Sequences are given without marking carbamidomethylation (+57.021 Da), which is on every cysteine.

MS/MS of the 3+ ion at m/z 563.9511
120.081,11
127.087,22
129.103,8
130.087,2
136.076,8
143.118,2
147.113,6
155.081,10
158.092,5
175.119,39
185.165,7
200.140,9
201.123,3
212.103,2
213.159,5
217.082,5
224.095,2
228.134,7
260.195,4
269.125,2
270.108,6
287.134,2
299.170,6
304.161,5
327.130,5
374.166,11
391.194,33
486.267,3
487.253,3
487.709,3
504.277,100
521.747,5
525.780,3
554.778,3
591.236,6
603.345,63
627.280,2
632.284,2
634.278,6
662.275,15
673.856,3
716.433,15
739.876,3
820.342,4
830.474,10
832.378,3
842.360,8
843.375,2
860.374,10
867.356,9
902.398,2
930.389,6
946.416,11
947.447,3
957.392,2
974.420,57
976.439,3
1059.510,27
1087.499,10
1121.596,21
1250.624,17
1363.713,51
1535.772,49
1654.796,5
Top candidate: GPGDLEAPTNLVISER with a sodium ion in place of a proton (+21.982 Da) (unlocalised) (confidence 0.90)
Source protein: Collagen alpha-1(XII) chain (Col12a1, Q60847)
Position in protein: 1381-1396
Neutral mass: 1688.831 Da
Identified fragments:
504.277  y(4)
603.345  y(5)
974.420  b(10)
1363.713  y(12)
1535.772  y(14)
175.119  y(1)
391.194  y(3)
1059.510  a(11)
127.087  a(2)
1250.624  y(11)
716.433  y(6)
662.275  b(7)
374.166  y(3)-NH3
946.416  a(10)
155.081  b(2)
830.474  y(7)
860.374  b(9)
1087.499  b(11)
200.140  int(NL-CO)
842.360  b(9)-H2O
185.165  int(LV-CO)
228.134  int(NL)
270.108  int(PGD)
591.236  b(6)
634.278  a(7)
158.092  y(1)-NH3
217.082  int(SE)
213.159  int(LV)
327.130  b(4)
304.161  y(2)
832.378  a(9)
487.253  y(4)-NH3
739.876  y(13)++
201.123  int(IS)
673.856  y(12)-NH3++
486.267  y(4)-H2O
212.103  b(3)
957.392  b(10)-NH3
287.134  y(2)-NH3

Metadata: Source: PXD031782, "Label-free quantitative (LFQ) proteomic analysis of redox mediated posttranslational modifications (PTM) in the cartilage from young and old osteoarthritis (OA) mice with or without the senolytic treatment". Origin (species): Mus musculus. The study asks whether intra-articular senolytic treatment (UBX0101, a p53/MDM2 interaction inhibitor) changes oxidative post-translational modifications (advanced glycation and lipoxidation end products) and protein abundance in knee joint cartilage of young and aged mice with surgically induced osteoarthritis. Young (10 week) and aged (19 month) male mice received anterior cruciate ligament transection and then vehicle or UBX0101 injections, and cartilage proteins were analysed by label-free proteomics. Protein digestion was performed with trypsin. Source instrument: Q Exactive HF.